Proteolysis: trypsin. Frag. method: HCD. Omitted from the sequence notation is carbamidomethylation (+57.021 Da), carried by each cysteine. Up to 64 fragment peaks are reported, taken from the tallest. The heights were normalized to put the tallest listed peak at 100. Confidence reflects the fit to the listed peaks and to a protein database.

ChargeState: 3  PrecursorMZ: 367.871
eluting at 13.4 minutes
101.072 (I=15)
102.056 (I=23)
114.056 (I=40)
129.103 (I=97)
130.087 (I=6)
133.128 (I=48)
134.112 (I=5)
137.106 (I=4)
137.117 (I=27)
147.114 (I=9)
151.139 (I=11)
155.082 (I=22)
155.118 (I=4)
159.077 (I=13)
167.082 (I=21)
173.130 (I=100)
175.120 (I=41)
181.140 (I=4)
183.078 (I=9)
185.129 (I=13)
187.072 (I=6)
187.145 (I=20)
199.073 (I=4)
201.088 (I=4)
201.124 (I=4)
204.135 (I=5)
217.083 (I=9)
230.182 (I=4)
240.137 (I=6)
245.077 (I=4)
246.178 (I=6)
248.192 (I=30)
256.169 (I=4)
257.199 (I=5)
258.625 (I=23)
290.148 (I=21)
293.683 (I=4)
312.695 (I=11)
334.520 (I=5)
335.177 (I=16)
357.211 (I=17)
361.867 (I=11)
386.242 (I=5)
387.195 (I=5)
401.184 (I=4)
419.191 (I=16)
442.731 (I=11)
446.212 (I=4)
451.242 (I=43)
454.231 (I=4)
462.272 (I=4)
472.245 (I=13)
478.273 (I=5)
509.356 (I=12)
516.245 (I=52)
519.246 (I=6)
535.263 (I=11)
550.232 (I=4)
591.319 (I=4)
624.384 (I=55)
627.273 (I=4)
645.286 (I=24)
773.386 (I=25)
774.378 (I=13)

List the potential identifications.
* TVKKEPEDR | secure, 99%

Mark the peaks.
m/z 175.120: y1 +R
m/z 290.148: y2 +D
m/z 419.191: y3 +E
m/z 516.245: y4 +P
m/z 258.625: y4²⁺
m/z 645.286: y5 +E
m/z 773.386: y6 +K
m/z 387.195: y6²⁺
m/z 451.242: y7²⁺ +K
m/z 201.124: b2 +TV
m/z 293.683: b5²⁺ +KKE
m/z 401.184: y3-H2O
m/z 627.273: y5-H2O
m/z 442.731: y7-NH3²⁺
m/z 173.130: a2
m/z 361.867: precursor-H2O³⁺
m/z 386.242: internal-KKE
m/z 102.056: E immonium

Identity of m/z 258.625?
m/z 258.625: y4²⁺, the last 4 residues (PEDR), charge 2+.

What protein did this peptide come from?
Cyclin-L1 (CCNL1, Q9UK58), residues 360 to 368.

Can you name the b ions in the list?
b2 and b5.

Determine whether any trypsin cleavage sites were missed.
The number of missed sites is 2: after K3 and K4.